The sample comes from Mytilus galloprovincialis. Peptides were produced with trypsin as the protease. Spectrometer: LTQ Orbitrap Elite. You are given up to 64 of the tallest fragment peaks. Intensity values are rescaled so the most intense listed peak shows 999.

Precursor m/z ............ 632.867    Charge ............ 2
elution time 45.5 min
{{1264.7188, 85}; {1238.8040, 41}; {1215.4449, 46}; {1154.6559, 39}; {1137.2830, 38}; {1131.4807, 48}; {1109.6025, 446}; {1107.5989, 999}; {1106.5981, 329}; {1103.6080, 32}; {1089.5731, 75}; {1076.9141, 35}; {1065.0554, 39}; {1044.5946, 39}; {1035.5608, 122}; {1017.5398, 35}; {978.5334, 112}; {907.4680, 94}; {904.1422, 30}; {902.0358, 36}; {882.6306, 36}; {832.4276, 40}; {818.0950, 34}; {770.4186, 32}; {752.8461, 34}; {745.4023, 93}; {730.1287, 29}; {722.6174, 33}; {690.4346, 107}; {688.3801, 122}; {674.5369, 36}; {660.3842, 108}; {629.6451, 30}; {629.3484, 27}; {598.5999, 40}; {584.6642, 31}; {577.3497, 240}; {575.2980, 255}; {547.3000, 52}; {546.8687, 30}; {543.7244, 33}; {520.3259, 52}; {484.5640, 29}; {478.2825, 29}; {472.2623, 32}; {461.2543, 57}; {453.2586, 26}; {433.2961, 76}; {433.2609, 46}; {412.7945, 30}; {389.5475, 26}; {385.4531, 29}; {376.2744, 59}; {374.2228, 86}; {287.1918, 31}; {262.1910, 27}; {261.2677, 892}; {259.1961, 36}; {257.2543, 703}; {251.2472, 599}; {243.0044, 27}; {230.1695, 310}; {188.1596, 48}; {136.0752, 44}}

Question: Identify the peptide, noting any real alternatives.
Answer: (tmt)-GSSNIGSGK(tmt) 99%

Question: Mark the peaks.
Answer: [(230.17, "whole tag"), (575.30, "b4"), (577.35, "y4"), (688.38, "b5"), (978.53, "y8"), (660.38, "a5"), (690.43, "y5"), (745.40, "b6"), (374.22, "b2"), (1264.72, "p"), (433.30, "y2"), (376.27, "y1"), (461.25, "b3"), (547.30, "a4"), (520.33, "y3"), (433.26, "a3"), (832.43, "b7"), (259.20, "a1"), (287.19, "b1")]

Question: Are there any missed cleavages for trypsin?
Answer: Count: 0.

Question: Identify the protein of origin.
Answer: PDZ domain-containing protein GIPC (MGAL_10B080957, A0A8B6EDJ9), residues 237 to 245.